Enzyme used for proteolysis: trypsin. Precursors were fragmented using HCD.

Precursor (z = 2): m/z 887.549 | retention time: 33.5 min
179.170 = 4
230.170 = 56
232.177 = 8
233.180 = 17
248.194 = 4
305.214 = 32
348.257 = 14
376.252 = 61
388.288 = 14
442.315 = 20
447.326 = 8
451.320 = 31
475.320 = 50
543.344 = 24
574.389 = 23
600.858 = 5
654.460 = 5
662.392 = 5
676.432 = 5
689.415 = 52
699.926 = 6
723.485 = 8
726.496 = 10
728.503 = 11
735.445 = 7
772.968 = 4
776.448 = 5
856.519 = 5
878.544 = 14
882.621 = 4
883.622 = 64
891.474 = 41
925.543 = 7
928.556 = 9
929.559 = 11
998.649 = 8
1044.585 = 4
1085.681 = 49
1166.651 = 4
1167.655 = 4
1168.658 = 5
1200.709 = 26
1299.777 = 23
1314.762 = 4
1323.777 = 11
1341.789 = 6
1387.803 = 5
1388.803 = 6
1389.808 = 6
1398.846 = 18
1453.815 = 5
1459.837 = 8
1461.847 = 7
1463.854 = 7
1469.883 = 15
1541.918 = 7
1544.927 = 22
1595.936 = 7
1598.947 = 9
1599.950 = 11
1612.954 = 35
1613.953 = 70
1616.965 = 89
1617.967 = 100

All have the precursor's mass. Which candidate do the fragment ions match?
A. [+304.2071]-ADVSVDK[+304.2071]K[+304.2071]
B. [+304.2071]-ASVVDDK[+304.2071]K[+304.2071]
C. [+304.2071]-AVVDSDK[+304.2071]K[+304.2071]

Chosen: C ([+304.2071]-AVVDSDK[+304.2071]K[+304.2071]). Counting the matched b and y ions gives 10 for A, 10 for B and 18 for C.

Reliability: 0.99
Peak annotations: 305.214 cleaved tag, 348.257 a1, 376.252 b1, 447.326 a2, 451.320 y1, 475.320 b2, 543.344 y4^2, 574.389 b3, 600.858 y5^2, 662.392 b7^2, 689.415 b4, 699.926 y7^2, 776.448 b5, 878.544 precursor-H2O^2, 883.622 y2, 891.474 b6, 998.649 y3, 1085.681 y4, 1200.709 y5, 1299.777 y6, 1323.777 b7, 1398.846 y7